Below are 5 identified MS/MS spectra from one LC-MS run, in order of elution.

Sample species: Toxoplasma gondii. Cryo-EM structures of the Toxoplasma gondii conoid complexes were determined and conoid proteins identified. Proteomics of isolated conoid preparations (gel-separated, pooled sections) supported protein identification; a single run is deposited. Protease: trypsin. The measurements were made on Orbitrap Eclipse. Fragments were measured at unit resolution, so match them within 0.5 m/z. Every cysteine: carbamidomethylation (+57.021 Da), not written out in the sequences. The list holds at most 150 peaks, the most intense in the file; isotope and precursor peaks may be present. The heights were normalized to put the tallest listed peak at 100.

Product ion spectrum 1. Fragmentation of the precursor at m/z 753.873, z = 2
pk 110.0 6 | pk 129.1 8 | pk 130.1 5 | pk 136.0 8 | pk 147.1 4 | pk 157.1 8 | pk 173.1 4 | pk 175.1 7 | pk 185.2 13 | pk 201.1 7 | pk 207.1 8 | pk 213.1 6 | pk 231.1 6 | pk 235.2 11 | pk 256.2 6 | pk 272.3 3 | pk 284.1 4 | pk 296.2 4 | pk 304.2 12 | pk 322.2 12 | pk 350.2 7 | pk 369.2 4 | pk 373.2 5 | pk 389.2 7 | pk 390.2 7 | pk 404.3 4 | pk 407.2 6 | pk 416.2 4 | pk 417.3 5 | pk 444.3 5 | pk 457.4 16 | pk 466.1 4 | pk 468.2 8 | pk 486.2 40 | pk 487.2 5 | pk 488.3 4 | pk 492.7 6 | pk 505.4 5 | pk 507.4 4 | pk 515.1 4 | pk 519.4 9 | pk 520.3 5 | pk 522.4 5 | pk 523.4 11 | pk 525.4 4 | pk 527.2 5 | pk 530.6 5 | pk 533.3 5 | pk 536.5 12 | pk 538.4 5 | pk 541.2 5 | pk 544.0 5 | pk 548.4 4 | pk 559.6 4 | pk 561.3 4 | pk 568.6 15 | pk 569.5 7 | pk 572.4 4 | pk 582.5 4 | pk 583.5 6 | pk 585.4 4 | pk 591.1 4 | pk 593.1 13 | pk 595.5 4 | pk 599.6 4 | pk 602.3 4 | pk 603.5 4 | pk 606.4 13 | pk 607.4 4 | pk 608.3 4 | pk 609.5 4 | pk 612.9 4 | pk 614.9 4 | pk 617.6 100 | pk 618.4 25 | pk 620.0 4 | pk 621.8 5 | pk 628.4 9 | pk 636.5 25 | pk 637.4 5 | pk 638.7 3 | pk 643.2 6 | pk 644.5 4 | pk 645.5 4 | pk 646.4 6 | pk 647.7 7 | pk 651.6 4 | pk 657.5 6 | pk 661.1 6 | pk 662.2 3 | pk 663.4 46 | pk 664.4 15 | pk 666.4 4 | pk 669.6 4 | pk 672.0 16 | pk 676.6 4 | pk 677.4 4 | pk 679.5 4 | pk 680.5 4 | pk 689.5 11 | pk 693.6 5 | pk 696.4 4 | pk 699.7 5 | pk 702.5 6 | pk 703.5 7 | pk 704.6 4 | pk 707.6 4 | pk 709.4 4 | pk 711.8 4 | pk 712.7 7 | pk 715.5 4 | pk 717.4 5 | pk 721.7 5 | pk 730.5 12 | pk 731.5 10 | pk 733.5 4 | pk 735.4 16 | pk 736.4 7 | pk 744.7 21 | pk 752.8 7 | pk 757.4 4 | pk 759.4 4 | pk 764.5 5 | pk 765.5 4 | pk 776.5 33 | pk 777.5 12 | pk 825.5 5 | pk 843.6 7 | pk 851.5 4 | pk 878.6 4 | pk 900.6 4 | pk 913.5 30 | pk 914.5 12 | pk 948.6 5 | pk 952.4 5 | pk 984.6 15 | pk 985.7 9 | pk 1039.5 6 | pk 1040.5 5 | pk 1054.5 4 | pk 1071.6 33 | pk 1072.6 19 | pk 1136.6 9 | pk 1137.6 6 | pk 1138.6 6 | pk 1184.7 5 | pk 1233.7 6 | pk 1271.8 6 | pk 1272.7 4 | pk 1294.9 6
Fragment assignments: 390.2 is y3 +QSR, 519.4 is y4 +E, 606.4 is y5 +S, 663.4 is y6 +G, 776.5 is y7 +L, 913.5 is y8 +H, 457.4 is y8++, 984.6 is y9 +A, 1071.6 is y10 +S, 536.5 is y10++, 1184.7 is y11 +I, 593.1 is y11++, 1271.8 is y12 +S, 636.5 is y12++, 672.0 is y13++ +A, 235.2 is b2 +YA, 322.2 is b3 +S, 522.4 is b5 +IS, 730.5 is b7 +AH, 843.6 is b8 +L, 900.6 is b9 +G, 646.4 is y6-NH3, 304.2 is b3-H2O, 417.3 is b4-H2O, 825.5 is b8-H2O, 744.7 is p-H2O++, 607.4 is y5 M+1, 664.4 is y6 M+1, 777.5 is y7 M+1, 914.5 is y8 M+1, 985.7 is y9 M+1, 1072.6 is y10 M+1, 1272.7 is y12 M+1
Leading candidate: YASISAHLGSEQSR selected as M+1
Probability: 99%
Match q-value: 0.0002

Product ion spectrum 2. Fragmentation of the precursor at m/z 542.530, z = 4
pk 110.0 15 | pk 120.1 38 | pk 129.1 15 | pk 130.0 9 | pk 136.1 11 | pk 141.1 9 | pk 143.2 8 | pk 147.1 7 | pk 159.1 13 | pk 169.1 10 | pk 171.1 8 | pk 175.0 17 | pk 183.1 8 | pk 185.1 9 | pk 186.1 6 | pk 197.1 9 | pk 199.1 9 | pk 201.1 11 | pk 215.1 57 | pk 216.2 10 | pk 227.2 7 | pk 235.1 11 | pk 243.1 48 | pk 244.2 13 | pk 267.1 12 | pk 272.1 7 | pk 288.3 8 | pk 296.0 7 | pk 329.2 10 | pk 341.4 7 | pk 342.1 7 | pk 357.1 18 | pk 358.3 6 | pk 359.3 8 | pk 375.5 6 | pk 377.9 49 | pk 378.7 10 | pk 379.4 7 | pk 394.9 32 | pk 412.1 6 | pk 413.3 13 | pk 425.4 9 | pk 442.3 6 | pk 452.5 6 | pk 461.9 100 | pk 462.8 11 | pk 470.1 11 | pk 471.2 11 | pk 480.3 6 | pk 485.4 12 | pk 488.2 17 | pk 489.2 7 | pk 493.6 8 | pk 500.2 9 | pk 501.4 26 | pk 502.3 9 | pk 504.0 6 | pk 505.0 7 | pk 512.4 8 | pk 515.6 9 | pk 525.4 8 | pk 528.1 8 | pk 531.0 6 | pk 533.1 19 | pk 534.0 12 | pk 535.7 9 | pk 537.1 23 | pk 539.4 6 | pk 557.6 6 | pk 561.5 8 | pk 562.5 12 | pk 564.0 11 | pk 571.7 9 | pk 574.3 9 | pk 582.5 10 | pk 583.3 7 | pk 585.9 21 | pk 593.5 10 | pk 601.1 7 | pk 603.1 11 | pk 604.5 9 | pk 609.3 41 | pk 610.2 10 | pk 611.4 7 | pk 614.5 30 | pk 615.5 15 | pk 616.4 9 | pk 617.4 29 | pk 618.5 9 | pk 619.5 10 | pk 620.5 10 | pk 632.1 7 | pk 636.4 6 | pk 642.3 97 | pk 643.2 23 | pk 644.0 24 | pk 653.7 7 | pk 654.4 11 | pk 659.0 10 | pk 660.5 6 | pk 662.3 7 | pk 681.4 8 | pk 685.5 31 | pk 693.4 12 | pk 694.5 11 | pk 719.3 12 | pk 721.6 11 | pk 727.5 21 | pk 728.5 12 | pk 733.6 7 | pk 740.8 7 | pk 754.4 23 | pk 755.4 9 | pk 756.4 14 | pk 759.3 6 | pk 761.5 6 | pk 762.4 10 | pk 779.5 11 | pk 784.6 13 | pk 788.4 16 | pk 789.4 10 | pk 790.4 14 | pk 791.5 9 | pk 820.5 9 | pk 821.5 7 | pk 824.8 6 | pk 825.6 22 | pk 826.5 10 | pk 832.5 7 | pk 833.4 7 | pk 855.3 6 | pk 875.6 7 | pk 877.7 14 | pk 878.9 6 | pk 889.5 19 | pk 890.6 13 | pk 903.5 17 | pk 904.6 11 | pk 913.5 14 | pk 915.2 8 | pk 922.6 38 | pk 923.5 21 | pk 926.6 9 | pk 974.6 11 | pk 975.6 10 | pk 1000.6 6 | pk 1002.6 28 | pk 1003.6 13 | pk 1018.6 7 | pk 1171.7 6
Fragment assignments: 288.3 is y2 +LR, 359.3 is y3 +A, 617.4 is y5 +EE, 754.4 is y6 +H, 377.9 is y6++, 922.6 is y8 +PA, 461.9 is y8++, 582.5 is y11++ +AGL, 877.7 is y16++, 609.3 is y17+++ +A, 642.3 is y18+++ +V, 685.5 is y19+++ +E, 243.1 is b2 +LE, 413.3 is b4 +VA, 215.1 is a2, 442.3 is a5, 120.1 is imm(F), 618.5 is y5 M+1, 755.4 is y6 M+1, 923.5 is y8 M+1
Leading candidate: LEVAGDRFDAGLPAHEEALR selected as M+1
Probability: 99%
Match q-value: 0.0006

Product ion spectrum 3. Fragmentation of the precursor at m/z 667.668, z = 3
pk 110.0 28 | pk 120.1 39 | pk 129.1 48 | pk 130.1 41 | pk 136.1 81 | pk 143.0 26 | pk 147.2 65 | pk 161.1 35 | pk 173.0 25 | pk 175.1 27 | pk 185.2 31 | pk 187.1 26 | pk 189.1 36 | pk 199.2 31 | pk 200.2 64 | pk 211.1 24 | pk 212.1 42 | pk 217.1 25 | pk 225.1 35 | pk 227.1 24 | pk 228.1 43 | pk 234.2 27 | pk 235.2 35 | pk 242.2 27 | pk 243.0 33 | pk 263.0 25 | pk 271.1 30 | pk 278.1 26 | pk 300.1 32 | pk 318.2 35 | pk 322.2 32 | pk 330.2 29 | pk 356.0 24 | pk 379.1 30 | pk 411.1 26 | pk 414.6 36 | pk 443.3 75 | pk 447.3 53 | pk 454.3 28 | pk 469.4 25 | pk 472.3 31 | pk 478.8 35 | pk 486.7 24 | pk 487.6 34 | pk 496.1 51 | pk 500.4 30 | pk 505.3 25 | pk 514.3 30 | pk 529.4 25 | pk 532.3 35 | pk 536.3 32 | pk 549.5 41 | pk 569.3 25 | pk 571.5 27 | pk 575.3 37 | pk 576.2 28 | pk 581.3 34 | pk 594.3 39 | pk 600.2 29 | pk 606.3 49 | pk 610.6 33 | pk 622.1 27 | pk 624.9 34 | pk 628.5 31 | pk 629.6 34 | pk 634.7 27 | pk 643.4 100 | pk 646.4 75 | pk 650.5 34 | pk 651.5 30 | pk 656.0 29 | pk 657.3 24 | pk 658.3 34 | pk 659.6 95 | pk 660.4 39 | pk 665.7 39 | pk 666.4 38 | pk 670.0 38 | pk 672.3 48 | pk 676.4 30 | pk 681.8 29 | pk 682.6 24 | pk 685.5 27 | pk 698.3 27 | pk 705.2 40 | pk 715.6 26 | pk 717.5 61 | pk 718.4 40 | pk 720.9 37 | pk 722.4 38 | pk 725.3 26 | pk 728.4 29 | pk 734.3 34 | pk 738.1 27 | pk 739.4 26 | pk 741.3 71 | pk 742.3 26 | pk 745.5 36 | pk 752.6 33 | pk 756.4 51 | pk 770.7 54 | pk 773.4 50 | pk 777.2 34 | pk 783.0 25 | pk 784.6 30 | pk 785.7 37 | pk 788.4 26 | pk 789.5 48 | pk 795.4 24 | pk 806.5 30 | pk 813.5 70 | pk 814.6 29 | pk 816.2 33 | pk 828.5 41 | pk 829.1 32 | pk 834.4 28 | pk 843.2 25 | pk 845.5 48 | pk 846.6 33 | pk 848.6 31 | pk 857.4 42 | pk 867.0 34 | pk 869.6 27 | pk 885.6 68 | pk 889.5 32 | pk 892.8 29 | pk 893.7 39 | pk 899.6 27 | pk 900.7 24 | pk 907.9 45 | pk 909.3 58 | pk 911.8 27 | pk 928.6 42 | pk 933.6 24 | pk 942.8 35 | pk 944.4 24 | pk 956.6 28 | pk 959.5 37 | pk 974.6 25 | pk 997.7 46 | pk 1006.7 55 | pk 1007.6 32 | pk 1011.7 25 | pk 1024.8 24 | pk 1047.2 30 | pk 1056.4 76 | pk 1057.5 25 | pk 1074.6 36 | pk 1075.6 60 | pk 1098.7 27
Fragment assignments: 147.2 is y1 +K, 234.2 is y2 +S, 447.3 is y5 +AAA, 575.3 is y6 +Q, 646.4 is y7 +A, 717.5 is y8 +A, 845.5 is y9 +Q, 487.6 is y10++ +Q, 788.4 is y16++, 212.1 is b2 +NP, 643.4 is b7, 756.4 is b8 +L, 478.8 is b10++ +EA, 514.3 is b11++ +A, 848.6 is b18++, 129.1 is y1-H2O, 217.1 is y2-NH3, 739.4 is b8-NH3, 505.3 is b11-H2O++, 569.3 is b12-H2O++, 846.6 is y9 M+1
Leading candidate: NPAAAAM[Oxidation]LEAAQQAAQAAASK selected as M+1
Probability: 95%
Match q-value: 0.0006

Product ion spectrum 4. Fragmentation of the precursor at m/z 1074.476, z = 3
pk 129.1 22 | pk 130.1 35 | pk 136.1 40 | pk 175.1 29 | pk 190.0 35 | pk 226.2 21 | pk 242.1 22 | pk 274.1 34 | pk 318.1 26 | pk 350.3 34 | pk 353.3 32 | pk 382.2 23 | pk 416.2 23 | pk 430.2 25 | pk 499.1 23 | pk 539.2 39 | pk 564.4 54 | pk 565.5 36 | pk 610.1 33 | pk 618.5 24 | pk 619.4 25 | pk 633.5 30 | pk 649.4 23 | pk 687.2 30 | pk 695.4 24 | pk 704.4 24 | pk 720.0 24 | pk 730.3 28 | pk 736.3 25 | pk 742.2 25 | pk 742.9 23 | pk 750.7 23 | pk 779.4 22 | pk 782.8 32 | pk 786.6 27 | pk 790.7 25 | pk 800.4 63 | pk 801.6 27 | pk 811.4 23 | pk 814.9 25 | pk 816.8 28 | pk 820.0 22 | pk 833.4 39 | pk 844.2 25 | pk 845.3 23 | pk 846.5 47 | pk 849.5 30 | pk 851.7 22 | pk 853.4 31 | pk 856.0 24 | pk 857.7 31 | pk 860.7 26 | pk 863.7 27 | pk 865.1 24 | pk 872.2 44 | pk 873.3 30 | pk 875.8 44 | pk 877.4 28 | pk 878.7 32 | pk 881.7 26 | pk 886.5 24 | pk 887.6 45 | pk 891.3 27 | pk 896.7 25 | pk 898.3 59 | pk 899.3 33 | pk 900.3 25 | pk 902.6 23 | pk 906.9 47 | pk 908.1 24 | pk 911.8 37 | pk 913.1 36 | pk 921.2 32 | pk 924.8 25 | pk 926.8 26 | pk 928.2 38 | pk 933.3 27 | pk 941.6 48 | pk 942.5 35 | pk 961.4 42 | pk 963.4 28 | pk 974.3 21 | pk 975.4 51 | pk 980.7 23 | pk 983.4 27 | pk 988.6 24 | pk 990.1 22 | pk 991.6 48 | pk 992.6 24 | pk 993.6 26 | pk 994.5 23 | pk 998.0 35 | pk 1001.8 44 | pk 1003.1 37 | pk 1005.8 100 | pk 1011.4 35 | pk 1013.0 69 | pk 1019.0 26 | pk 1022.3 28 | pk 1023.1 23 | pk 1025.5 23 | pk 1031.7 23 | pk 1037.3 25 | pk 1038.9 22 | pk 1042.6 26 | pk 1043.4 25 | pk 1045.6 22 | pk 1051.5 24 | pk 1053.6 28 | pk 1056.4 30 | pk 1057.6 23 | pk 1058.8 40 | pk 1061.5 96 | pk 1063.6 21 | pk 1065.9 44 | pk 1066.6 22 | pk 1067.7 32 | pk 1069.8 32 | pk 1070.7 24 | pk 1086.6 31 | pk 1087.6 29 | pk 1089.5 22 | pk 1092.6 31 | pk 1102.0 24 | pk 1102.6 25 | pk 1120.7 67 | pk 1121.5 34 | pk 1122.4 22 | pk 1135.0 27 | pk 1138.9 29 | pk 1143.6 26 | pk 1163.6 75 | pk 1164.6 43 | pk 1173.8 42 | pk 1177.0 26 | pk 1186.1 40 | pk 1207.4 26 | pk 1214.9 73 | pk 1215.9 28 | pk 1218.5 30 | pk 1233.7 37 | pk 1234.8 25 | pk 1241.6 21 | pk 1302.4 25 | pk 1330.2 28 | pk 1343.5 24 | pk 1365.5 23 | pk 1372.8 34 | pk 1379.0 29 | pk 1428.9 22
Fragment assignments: 175.1 is y1 +R, 564.4 is y4 +PEY, 991.6 is y8, 1120.7 is y9 +E, 1233.7 is y10 +I, 849.5 is y14++, 898.3 is y15++ +P, 941.6 is y16++ +S, 1005.8 is y17++ +Q, 1069.8 is y18++ +Q, 1163.6 is y20++ +GM, 416.2 is b4, 1102.6 is y9-H2O, 877.4 is b8-H2O, 274.1 is a2, 1135.0 is y19++ or b21-H2O++, 136.1 is imm(Y), 992.6 is y8 M+1, 1121.5 is y9 M+1, 1234.8 is y10 M+1
Leading candidate: DWGGM[Oxidation]CATGMQQSPVDLHIEGLQEPEYR selected as M+1
Probability: 95%
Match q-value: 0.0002

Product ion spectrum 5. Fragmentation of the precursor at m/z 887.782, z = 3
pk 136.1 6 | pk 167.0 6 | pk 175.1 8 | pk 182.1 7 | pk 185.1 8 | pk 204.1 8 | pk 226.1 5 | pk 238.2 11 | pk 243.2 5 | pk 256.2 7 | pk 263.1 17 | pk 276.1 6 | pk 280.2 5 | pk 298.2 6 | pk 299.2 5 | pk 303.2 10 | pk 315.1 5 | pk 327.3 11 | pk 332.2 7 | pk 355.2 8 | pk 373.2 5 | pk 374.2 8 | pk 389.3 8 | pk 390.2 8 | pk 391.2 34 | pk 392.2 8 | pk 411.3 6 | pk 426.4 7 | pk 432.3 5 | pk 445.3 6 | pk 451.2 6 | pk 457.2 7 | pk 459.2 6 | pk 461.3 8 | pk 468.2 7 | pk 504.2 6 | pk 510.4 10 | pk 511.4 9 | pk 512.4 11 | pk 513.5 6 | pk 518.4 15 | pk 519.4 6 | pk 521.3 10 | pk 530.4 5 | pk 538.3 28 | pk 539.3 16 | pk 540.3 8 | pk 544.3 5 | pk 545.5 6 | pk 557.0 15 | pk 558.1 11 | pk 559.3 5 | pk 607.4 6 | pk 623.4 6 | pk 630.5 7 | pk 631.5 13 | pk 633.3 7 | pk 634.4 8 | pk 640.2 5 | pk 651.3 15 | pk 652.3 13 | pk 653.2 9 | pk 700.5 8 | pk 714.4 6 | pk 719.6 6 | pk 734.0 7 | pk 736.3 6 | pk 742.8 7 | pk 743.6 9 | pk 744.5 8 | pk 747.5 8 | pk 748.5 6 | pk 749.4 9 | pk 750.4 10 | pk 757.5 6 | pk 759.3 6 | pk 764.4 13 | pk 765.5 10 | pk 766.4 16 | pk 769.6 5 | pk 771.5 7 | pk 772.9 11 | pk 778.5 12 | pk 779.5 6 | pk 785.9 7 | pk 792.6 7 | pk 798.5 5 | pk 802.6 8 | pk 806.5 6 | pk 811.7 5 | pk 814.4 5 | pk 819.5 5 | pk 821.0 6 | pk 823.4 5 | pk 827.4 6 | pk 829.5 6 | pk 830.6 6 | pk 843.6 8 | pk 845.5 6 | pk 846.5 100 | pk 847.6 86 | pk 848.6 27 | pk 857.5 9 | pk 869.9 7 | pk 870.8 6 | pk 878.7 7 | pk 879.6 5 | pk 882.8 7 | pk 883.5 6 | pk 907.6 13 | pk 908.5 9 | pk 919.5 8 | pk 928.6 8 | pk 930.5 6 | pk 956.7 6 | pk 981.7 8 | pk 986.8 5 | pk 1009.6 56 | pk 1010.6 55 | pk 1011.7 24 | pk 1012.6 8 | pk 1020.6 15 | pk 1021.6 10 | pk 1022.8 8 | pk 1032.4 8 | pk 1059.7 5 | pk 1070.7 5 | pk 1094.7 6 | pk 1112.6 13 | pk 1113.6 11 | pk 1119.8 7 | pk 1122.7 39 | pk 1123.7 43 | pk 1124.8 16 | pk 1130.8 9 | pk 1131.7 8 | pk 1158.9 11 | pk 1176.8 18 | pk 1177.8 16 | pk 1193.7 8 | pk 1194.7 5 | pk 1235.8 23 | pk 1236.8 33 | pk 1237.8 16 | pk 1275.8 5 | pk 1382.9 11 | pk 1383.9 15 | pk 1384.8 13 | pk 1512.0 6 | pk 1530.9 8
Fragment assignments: 204.1 is y2 +GK, 332.2 is y3 +Q, 461.3 is y4 +E, 518.4 is y5 +G, 631.5 is y6 +L, 778.5 is y7 +M[Oxidation], 907.6 is y8 +E, 1020.6 is y9 +L, 1119.8 is y10 +V, 1176.8 is y11 +G, 1275.8 is y12 +V, 1530.9 is y15 +PSA, 766.4 is y15++, 185.1 is b2 +LA, 459.2 is b4 +NC, 857.5 is b8, 1059.7 is b10 +TT, 1130.8 is b11 +A, 1112.6 is b11-H2O, 519.4 is y5 M+1, 779.5 is y7 M+1, 908.5 is y8 M+1, 1021.6 is y9 M+1, 1131.7 is b11 M+1, 1177.8 is y11 M+1
Leading candidate: LANCVADLTTAPSAVGVLEM[Oxidation]LGEQGK selected as M+1
Probability: 90%
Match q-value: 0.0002